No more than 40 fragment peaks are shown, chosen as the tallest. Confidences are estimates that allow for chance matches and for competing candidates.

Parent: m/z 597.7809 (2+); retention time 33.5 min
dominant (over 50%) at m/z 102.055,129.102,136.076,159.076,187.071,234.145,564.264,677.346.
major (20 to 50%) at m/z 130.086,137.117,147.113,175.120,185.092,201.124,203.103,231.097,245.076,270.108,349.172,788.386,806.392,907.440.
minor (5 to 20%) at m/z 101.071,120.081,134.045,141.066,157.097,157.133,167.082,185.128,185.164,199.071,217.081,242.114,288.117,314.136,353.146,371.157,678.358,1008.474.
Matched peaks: immonium Q at 101.071 | immonium E at 102.055 | y1-H2O+ at 129.102 | y1-NH3+ at 130.086 | y1+ at 147.113 | a2+ at 159.076 | TT-H2O internal at 185.092 | b2+ at 187.071 | LS internal at 201.124 | TT internal at 203.103 | TE internal at 231.097 | y2+ at 234.145 | b3-H2O+ at 270.108 | b3+ at 288.117 | y3+ at 349.172 | b4-H2O+ at 371.157 | y5+ at 564.264 | y6+ at 677.346 | y7-H2O+ at 788.386 | y7+ at 806.392 | y8+ at 907.440
Proposed peptides:
- DATTELSQDSK (99%)
Modified residues: none | Molecular formula: C47H79N13O23 | Error: +5.1 ppm | Bonds covered: 8 of 10 | Order taken from the database: D1-A2, S7-Q8

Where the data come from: Source organism: Homo sapiens. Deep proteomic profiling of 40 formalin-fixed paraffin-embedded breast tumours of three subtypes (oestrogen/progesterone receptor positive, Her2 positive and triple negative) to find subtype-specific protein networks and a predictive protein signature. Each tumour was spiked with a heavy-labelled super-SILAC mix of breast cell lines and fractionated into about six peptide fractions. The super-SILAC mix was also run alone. The sample: material: breast tumour tissue (FFPE) spiked with super-SILAC mix. Acquired with HCD fragmentation.